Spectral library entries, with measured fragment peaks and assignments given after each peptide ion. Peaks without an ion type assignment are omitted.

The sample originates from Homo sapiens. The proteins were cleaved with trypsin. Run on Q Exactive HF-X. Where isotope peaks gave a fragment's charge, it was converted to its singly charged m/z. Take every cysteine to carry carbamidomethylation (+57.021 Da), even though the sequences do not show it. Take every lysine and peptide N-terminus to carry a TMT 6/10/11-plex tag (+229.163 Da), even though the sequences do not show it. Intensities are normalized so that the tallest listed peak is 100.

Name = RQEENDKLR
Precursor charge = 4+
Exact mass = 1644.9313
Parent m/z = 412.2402
- 102.055	7 (Imm-E)
- 112.087	4 (Imm-R-NH3)
- 158.093	6 (y1-NH3)
- 175.119	25 (y1)
- 193.639	4 (b1^2)
- 230.170	29 (intact tag)
- 288.203	4 (y2)
- 386.272	4 (b1)
- 497.304	4 (b2-NH3)
- 514.331	2 (b2)
- 615.378	6 (a3)
- 626.347	5 (b3-NH3)
- 643.372	5 (b3)
- 645.461	15 (y3)
- 744.419	5 (a4)
- 760.487	5 (y4)
- 772.415	8 (b4)
- 857.504	4 (y5-NH3)
- 874.532	12 (y5)
- 886.458	12 (b5)
- 985.563	4 (y6-H2O)
- 1001.485	37 (b6)
- 1003.573	8 (y6)
- 1114.606	3 (y7-H2O)
- 1132.617	4 (y7)
- 1243.650	3 (y8-NH3)
- 1260.675	3 (y8)
- 1330.749	8 (a7)
- 1358.743	16 (b7)
- 1443.833	15 (a8)
- 1471.818	5 (b8)
- 1645.939	100 (precursor)
Confidence: 99%

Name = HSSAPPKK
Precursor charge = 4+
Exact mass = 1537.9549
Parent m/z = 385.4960
- 110.071	56 (Imm-H)
- 184.118	15 (b1^2)
- 218.629	7 (b2-H2O^2)
- 227.634	6 (b2^2)
- 230.170	45 (intact tag)
- 339.234	6 (a1)
- 367.229	23 (b1)
- 376.275	18 (y1)
- 454.261	6 (b2)
- 455.318	4 (internal PK)
- 513.297	3 (a3)
- 523.282	33 (b3-H2O)
- 541.293	18 (b3)
- 584.334	5 (a4)
- 594.320	8 (b4-H2O)
- 612.331	8 (b4)
- 733.532	6 (y2)
- 830.586	100 (y3)
- 927.639	71 (y4)
- 998.675	4 (y5)
Confidence: 99%